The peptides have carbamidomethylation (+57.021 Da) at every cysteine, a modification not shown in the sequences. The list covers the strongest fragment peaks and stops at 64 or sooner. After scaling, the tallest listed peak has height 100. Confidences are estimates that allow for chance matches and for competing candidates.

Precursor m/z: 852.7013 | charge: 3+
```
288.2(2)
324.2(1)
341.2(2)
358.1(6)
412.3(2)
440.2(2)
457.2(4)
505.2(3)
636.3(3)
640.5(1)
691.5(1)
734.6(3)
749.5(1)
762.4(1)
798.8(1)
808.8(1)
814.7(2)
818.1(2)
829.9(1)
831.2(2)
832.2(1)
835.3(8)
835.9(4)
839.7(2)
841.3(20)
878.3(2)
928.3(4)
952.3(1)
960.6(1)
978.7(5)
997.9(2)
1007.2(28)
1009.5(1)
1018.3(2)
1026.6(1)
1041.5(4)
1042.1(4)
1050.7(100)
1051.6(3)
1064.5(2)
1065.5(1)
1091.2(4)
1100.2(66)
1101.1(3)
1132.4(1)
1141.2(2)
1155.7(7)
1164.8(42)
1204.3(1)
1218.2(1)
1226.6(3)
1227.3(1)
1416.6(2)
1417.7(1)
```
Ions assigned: 505.2 y5; 636.3 y6 +M; 1064.5 y10; 734.6 y14^2; 978.7 y18^2; 1007.2 y19^2 +G; 1050.7 y20^2 +S; 1100.2 y21^2 +V; 1164.8 y22^2 +E; 358.1 b3 +NNE; 457.2 b4 +V; 1041.5 y20-H2O^2; 341.2 b3-NH3; 1065.5 y10 13C
Peptide matches:
  NNEVSGTEEESTSKGEEIMGGDEK (confidence 99%)
Mods: none
Elemental formula: C100H162N28O48S
Calculated mass: 2555.0817 Da
Precursor error: +0.1 ppm
Intensity explained: 72%
Bonds covered: 9 of 23
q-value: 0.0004
Protein match: Uncharacterized protein YFR016C (YFR016C, P43597)
Species: Saccharomyces cerevisiae
Measured neutral mass: 2555.082 Da

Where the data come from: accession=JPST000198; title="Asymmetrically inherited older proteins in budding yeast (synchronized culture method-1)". Species of origin: Saccharomyces cerevisiae. Sample details: material: daughter cells; treatment: alpha-factor synchronization; time: one cell cycle after G1 release; fraction: fraction 2. Peptides were generated by digestion with trypsin. Note that the instrument was LTQ Orbitrap. Fragment tolerance: 0.5 m/z.